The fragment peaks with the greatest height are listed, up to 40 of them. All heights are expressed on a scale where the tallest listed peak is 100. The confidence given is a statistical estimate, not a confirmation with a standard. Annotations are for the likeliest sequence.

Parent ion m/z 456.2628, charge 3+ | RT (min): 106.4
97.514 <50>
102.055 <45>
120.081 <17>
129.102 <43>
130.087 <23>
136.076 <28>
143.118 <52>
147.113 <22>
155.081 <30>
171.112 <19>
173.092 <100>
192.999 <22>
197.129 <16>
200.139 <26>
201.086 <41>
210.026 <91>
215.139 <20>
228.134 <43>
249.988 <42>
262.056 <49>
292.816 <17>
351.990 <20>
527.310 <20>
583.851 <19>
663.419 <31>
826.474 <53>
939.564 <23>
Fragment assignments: 147.113 (y1) | 663.419 (y5) | 826.474 (y6) | 939.564 (y7) | 527.310 (y8²⁺) | 583.851 (y9²⁺) | 201.086 (b2) | 129.102 (y1-H2O) | 130.087 (y1-NH3) | 173.092 (a2) | 102.055 (immonium E) | 120.081 (immonium F) | 136.076 (immonium Y)
Best match: AEINIYKQFLK (very strong)
Modifications: none | Elemental formula: C65H103N15O17 | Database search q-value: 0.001 | Observed mass: 1365.767 Da

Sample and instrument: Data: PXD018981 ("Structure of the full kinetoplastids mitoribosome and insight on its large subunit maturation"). Species listed for the study: Leishmania tarentolae and Trypanosoma cruzi cruzi. The digestion used trypsin. Measured on Q Exactive.